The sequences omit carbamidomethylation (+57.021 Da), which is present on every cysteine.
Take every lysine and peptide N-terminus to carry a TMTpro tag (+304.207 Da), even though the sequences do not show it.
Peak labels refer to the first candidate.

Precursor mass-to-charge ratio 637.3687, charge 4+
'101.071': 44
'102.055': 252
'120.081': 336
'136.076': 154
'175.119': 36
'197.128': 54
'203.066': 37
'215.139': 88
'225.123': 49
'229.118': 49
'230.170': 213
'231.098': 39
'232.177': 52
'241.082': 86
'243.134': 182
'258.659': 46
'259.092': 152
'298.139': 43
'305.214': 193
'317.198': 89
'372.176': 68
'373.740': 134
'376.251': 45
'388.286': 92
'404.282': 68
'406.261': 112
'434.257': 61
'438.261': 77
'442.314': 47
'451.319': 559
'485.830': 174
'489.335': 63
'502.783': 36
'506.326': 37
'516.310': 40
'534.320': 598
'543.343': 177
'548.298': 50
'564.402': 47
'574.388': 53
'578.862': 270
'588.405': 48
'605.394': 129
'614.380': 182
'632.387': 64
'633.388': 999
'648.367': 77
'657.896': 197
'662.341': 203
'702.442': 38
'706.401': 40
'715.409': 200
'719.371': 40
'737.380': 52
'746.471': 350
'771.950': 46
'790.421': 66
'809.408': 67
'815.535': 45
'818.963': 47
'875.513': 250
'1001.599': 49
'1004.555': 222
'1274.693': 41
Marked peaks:
101.071  imm(Q)
102.055  imm(E)
203.066  int(DS)
215.139  int(LE-CO)
225.123  int(LE-H2O)
229.118  int(LD)
231.098  int(EE-CO)
241.082  int(EE-H2O)
243.134  int(LE)
259.092  int(EE)
305.214  cleaved tag
372.176  int(LEE)
406.261  b1
442.314  y2(2+)
451.319  y1
485.830  y3(2+)
506.326  a2
516.310  b2-H2O
534.320  b2
543.343  y4(2+)
578.862  y5(2+)
605.394  a3
614.380  y6(2+)
633.388  b3
657.896  y7(2+)
706.401  y8-H2O(2+)
715.409  y8(2+)
746.471  b4
771.950  y9(2+)
875.513  b5
1004.555  b6
Match: TQVLEELDSAADSKK (0.99)
Modified residues: only the fixed ones | Molecular formula: C92[13C]21H191N21[15N]6O37 | Calculated mass: 2545.4421 Da | Precursor error: +1.4 ppm | Intensity explained: 69% | Bond coverage: 14 of 14 | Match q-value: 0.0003 | Neutral mass: 2545.446 Da | Residues whose order the peaks leave open: none

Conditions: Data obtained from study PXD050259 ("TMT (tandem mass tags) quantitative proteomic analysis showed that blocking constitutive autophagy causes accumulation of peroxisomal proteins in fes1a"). The sample was obtained from Arabidopsis thaliana. The peptides come from proteins digested with trypsin. Instrument: Q Exactive HF (fragmentation by HCD).